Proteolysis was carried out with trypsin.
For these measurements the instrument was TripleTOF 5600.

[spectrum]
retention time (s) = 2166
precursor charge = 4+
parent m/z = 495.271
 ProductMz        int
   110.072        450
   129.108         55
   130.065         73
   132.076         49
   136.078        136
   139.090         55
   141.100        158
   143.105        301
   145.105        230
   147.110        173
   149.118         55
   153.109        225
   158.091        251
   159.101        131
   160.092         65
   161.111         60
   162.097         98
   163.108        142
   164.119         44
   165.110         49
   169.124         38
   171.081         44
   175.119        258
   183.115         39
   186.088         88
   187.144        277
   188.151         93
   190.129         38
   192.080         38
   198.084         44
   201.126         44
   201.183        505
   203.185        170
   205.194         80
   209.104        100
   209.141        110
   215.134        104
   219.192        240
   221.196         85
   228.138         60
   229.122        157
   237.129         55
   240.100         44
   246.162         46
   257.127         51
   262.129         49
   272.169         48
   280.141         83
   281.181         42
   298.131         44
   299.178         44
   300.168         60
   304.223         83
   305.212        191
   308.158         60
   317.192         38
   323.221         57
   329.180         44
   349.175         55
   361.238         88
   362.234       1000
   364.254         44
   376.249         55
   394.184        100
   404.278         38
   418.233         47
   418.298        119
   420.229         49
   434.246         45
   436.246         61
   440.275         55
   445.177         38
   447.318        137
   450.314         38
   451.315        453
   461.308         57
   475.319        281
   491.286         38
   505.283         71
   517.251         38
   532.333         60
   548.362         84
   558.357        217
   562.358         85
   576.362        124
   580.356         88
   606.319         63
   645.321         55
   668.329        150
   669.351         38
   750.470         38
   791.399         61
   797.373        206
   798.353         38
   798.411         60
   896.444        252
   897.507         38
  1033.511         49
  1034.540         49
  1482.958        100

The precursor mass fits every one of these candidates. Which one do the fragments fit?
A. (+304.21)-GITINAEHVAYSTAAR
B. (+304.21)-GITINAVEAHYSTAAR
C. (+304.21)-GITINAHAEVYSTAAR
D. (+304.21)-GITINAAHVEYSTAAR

Answer: D ((+304.21)-GITINAAHVEYSTAAR).

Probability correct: 99%
Identified fragments:
362.234 b1
110.072 Imm-H
475.319 b2
175.119 y1
896.444 y8
158.091 y1-NH3
558.357 b3-H2O
797.373 y7
305.212 tag ion
668.329 y6
447.318 a2
136.078 Imm-Y
159.101 y3++
576.362 b3
394.184 internal NAAH
548.362 a3
280.141 internal AAH
300.168 y3-NH3
645.321 y12++
1033.511 y9
418.233 y4
329.180 internal TIN
517.251 y9++
317.192 y3